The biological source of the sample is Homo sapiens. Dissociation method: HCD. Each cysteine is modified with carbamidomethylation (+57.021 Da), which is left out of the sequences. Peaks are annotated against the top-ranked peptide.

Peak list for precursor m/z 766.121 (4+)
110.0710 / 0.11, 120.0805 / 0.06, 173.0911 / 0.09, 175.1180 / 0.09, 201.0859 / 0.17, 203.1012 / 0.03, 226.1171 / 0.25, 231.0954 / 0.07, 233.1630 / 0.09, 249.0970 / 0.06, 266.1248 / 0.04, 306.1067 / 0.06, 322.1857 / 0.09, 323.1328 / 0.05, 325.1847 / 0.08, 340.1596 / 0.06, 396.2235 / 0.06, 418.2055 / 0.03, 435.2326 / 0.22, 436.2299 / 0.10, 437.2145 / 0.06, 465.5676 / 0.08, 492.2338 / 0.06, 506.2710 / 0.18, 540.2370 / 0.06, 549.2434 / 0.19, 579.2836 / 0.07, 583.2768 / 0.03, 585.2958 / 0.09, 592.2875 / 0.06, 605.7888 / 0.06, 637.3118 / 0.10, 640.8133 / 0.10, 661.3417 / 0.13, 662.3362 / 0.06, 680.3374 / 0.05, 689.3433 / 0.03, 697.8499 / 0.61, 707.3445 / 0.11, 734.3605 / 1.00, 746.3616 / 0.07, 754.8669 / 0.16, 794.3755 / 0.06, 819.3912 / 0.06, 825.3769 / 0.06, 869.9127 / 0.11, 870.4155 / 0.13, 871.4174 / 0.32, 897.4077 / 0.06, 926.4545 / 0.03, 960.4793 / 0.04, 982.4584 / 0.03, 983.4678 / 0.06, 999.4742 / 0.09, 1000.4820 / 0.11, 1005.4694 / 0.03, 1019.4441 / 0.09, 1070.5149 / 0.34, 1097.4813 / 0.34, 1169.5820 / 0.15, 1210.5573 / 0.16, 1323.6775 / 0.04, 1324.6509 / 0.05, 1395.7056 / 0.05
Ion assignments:
- y(1), 175.1180
- y(3), 435.2326
- y(4), 506.2710
- y(5), 637.3118
- y(6), 734.3605
- y(7), 871.4174
- y(8), 999.4742
- y(9), 1070.5149
- y(10), 1169.5820
- y(10)^2, 585.2958
- y(12)^2, 697.8499
- y(12)^3, 465.5676
- y(13)^2, 754.8669
- y(14)^2, 819.3912
- y(15)^2, 869.9127
- y(16)^2, 926.4545
- b(2), 201.0859
- b(5), 579.2836
- b(6), 707.3445
- b(7), 794.3755
- b(9), 982.4584
- b(10), 1097.4813
- b(10)^2, 549.2434
- b(11), 1210.5573
- b(11)^2, 605.7888
- b(12)^2, 662.3362
- y(3)-NH3, 418.2055
- y(11)-NH3^2, 640.8133
- y(13)-NH3^2, 746.3616
- b(6)-H2O, 689.3433
- b(10)-H2O^2, 540.2370
- b(15)-H2O^2, 825.3769
- a(2), 173.0911
- TE-CO internal, 203.1012
- PQ internal, 226.1171
- TE internal, 231.0954
- QH internal, 266.1248
- PQV internal, 325.1847
- NPQ internal, 340.1596
- PQVA internal, 396.2235
- VAQH internal, 436.2299
- PQVAQH internal, 661.3417
- imm. H, 110.0710
- y(15)^2 iso1, 870.4155
- y(8) iso1, 1000.4820
Likeliest peptide: AEIQHQSTSDLLTENPQVAQHPMAPYR
Confidence in the match: 0.99
Runners-up: -
PTMs: none | Elemental formula: C131H205N39O44S | Theoretical neutral mass: 3060.4723 Da | Share of listed intensity explained: 85% | Cleavages seen: 20 of 26 | Organism: Homo sapiens | Neutral mass: 3060.455 Da